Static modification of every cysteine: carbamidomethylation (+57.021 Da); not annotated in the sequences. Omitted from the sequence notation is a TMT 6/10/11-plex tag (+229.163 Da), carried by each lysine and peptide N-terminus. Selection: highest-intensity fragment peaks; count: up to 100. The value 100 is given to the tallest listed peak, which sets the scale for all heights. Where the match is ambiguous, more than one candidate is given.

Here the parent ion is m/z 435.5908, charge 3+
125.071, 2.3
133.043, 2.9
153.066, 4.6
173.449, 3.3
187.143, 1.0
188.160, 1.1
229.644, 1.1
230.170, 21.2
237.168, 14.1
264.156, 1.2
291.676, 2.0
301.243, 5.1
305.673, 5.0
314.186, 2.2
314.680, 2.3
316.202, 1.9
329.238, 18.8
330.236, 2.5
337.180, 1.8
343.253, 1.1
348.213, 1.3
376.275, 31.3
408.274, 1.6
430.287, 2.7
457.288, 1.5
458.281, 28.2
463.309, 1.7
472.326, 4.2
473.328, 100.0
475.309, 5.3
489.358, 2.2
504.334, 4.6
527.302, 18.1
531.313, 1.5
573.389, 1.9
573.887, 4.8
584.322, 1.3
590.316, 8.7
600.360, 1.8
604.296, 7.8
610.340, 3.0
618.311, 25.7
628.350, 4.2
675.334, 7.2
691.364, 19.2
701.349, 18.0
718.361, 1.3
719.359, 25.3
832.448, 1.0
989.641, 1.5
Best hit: VECTIPK (confidence 95%)
Modifications: only the fixed ones; Formula: C52[13C]8H103N11[15N]2O16S; Monoisotopic mass: 1303.7576 Da; Error: -5.3 ppm; Neutral mass: 1303.751 Da; Residues whose order the peaks leave open: none
Peaks accounted for: immonium C(cam) at 133.04, tag ion at 230.17, y2^2 at 237.17, a1 at 301.24, b1 at 329.24, y1 at 376.28, a2 at 430.29, b2 at 458.28, y2 at 473.33, a3 at 590.32, b3 at 618.31, a4 at 691.36, b4-H2O at 701.35, b4 at 719.36, b5 at 832.45

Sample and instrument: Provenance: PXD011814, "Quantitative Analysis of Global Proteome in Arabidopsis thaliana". Sample: Arabidopsis thaliana. Recorded for this sample: material: seedling. Proteolytic enzyme: trypsin. The spectra come from Q Exactive, and fragmentation was by HCD.